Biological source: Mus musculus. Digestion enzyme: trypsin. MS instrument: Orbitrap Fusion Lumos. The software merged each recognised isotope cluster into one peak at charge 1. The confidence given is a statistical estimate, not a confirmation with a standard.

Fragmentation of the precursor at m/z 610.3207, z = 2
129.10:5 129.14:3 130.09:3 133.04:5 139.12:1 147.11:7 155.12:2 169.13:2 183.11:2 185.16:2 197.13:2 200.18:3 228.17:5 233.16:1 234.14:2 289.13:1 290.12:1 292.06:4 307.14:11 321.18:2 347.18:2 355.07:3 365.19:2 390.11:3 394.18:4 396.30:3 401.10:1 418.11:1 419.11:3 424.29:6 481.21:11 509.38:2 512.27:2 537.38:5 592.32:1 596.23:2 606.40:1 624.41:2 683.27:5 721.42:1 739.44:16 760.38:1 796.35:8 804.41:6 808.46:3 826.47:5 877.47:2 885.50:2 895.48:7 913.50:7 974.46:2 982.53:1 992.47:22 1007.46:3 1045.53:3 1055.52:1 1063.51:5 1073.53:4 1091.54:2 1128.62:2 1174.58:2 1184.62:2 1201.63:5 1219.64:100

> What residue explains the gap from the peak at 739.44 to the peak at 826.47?
Spacing 87.03 -> serine (S), residue mass 87.03.

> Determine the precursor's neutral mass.
Mass (neutral) 1218.627 Da, computed as (m/z − 1.00728) × 2.

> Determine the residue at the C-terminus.
Lysine, K.

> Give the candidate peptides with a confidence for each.
SKVPLVDSSC[Carbamidomethyl]K
Confidence in the match: 95%

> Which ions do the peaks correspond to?
y1 +K = 147.11; y2 +C[Carbamidomethyl] = 307.14; y3 +S = 394.18; y4 +S = 481.21; y5 +D = 596.23; b6 = 624.41; b7 +D = 739.44; b8 +S = 826.47; b9 +S = 913.50; b10 +C[Carbamidomethyl] = 1073.53; y1-H2O = 129.10; y1-NH3 = 130.09; y2-H2O = 289.13; y2-NH3 = 290.12; b6-H2O = 606.40; b7-H2O = 721.42; b8-H2O = 808.46; b10-H2O = 1055.52; a9 = 885.50; a10 = 1045.53; prec = 1219.64; internal PLVDS = 512.27; C(cam) immonium = 133.04